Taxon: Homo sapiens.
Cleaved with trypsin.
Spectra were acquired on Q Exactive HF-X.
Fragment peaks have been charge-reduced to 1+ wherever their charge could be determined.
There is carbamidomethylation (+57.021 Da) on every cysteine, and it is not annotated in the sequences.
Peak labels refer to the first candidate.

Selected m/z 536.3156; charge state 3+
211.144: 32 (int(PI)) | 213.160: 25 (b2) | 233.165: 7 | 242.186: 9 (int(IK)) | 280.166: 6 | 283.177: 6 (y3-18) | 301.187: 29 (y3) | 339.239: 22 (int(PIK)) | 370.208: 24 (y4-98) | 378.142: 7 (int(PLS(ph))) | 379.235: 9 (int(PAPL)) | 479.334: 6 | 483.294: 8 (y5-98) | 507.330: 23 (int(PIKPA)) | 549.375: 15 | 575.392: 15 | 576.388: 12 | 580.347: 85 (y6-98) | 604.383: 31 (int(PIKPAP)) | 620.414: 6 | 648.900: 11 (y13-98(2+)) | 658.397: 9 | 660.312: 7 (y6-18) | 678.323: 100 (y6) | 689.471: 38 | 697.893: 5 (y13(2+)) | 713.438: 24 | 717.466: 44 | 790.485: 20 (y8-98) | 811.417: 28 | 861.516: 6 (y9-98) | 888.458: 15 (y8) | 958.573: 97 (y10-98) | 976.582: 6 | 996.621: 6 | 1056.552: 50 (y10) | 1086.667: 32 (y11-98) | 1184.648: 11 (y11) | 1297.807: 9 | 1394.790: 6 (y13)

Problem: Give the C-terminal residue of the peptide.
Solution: K, lysine.

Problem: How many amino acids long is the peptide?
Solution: Peptide length = 15 residues.

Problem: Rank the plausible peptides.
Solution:
1) LVPIKPAPLPLS(ph)PGK (near certain, 99%)

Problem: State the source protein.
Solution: Transcription factor Sp2 (SP2, Q02086), residues 67 to 81.

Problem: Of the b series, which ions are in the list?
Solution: b2.